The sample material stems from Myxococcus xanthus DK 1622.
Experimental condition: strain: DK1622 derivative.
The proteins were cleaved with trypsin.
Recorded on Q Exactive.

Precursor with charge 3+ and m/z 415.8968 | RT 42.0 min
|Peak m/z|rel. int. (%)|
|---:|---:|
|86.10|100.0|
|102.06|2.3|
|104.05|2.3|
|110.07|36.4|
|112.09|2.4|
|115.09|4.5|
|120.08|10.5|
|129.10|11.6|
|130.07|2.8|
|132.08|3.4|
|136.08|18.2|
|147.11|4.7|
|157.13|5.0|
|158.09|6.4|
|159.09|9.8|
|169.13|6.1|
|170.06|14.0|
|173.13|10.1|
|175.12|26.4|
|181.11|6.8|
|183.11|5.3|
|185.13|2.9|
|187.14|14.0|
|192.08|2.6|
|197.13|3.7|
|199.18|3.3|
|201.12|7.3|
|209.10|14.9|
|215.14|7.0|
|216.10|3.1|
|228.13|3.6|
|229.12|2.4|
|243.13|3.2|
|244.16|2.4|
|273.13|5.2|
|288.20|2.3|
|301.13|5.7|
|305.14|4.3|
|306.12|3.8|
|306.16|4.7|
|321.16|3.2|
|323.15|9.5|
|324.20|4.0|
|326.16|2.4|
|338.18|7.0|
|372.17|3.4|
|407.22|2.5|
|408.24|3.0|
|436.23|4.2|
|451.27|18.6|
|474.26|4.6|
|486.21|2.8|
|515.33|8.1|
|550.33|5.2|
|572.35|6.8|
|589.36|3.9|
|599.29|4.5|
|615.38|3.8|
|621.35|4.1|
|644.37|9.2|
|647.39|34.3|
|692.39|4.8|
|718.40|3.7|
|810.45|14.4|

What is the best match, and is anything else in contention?
LNAHYPVLYR
Confidence in the match: 99%

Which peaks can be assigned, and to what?
y1 175.12
y2 338.18
y3 451.27
y4 550.33
y5 647.39
y5++ 324.20
y6 810.45
y7++ 474.26
b2 228.13
b4 436.23
b5 599.29
y1-NH3 158.09
y2-NH3 321.16
a4 408.24
internal-PV-CO 169.13
internal-AH-CO 181.11
internal-PV 197.13
internal-AH 209.10
internal-HY-CO 273.13
internal-HY 301.13
internal-NAH 323.15
internal-AHY 372.17
internal-NAHY 486.21
Imm-L/I 86.10
Imm-H 110.07
Imm-R-NH3 112.09
Imm-Y 136.08

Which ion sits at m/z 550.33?
Identity of m/z 550.33: y4 - the last 4 residues (VLYR), charge 1+.

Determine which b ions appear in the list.
b2, b4 and b5.